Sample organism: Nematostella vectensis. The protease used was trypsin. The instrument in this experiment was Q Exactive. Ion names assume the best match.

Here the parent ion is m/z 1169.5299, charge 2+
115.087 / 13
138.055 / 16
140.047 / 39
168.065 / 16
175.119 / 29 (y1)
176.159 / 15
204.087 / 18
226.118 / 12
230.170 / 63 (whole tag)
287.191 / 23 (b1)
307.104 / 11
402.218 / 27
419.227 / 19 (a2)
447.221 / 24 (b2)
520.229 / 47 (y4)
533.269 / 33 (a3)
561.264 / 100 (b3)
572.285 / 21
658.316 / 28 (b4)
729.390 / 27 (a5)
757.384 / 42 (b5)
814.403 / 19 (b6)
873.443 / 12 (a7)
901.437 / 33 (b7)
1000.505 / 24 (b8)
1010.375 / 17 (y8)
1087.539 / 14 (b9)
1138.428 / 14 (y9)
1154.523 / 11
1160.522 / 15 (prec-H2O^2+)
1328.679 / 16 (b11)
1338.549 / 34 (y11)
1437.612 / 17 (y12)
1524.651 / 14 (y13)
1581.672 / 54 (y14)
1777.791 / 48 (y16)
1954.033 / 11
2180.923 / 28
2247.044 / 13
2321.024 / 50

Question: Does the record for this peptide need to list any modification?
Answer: Yes, this peptide carries a TMT 6/10/11-plex tag on the N-terminus, carbamidomethylation on C2, carbamidomethylation on C12 and carbamidomethylation on C18.

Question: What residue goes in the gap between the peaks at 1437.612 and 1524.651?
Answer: That is a gap of 87.039, so it matches serine (S) (residue mass 87.032).

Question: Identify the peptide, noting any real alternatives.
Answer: [+229.1629]-GC[+57.0215]NPVGSVSLQC[+57.0215]NSEGQC[+57.0215]R (confidence 99%)

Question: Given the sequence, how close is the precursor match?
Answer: The m/z should be 1169.5304 in theory, so the error is -0.4 ppm.

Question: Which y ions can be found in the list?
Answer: y1, y4, y8, y9, y11, y12, y13, y14 and y16.

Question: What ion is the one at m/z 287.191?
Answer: The peak at m/z 287.191 is assigned to b1, which represents the first residue (G), charge 1+.